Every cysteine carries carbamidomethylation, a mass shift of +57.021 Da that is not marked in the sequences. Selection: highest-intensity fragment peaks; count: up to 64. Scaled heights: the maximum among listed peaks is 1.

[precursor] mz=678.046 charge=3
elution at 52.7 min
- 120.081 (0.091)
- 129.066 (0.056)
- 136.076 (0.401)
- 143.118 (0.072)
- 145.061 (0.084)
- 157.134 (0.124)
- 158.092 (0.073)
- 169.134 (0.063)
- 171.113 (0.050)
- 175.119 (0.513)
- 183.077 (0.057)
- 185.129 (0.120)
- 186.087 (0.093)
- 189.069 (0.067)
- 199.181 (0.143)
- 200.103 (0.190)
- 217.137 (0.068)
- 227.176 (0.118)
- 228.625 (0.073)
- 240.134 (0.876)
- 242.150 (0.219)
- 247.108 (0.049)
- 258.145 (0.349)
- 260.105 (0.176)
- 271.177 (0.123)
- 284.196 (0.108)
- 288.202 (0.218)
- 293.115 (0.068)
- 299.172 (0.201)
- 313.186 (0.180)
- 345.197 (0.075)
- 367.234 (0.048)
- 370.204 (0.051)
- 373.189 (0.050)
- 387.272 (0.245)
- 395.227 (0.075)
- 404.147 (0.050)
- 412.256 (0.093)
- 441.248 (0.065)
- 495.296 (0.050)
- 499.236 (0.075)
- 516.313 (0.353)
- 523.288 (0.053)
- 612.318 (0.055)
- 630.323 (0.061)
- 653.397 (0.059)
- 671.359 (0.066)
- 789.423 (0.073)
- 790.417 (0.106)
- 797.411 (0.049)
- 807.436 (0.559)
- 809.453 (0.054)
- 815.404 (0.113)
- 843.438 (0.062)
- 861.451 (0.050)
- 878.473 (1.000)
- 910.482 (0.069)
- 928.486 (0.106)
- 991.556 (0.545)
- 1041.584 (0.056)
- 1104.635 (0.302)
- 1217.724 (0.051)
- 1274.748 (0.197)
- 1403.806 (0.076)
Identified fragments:
129.066,GA internal
136.076,immonium Y
143.118,GL-CO internal
145.061,b2
157.134,AI-CO internal
158.092,y1-NH3
171.113,GL internal
175.119,y1
185.129,AI internal
186.087,QG internal
189.069,MG internal
199.181,LL-CO internal
200.103,AQ internal
227.176,LL internal
240.134,b3-H2O
242.150,IQ internal
258.145,b3
260.105,MGA internal
271.177,y2-NH3
284.196,GLL internal
288.202,y2
293.115,YE internal
299.172,IQG internal
313.186,AIQ internal
373.189,LMGA internal
387.272,y3
412.256,IQGL internal
499.236,b6-H2O
516.313,y4
612.318,b7-H2O
630.323,b7
789.423,y6-H2O
790.417,y6-NH3
807.436,y6
815.404,b9
861.451,y7-NH3
878.473,y7
910.482,b10-H2O
928.486,b10
991.556,y8
1041.584,b11
1104.635,y9
1217.724,y10
1274.748,y11
Candidates:
* GSLMGAIQGLLLAQYEVLR (prob. 0.99)
Calculated mass: 2031.1187 Da; Bond coverage: 13 of 18; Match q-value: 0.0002; Observed mass: 2031.116 Da

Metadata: The digesting enzyme was trypsin. Instrument and fragmentation method: Q Exactive HF, HCD.